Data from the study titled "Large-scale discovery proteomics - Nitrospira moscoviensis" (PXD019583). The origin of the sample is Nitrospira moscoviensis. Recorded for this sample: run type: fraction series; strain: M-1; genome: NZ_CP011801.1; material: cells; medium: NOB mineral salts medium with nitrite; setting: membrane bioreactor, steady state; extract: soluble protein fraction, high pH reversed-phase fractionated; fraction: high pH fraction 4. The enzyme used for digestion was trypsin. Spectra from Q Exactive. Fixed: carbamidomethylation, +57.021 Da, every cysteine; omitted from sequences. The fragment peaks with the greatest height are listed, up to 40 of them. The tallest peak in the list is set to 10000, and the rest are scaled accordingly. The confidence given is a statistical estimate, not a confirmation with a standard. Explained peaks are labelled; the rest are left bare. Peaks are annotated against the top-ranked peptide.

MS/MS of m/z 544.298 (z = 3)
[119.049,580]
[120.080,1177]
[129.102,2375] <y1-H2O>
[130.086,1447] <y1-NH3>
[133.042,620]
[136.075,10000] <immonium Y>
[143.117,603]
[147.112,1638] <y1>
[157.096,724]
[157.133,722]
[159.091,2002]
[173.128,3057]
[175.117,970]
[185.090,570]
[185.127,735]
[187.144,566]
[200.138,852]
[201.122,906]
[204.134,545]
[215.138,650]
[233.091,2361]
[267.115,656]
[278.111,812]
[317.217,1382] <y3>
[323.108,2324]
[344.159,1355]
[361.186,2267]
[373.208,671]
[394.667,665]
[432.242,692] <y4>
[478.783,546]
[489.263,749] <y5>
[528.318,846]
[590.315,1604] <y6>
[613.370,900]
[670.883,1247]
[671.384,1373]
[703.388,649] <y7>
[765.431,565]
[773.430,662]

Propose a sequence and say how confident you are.
KHEVTVAYITGN(+0.98)GLK [0.98]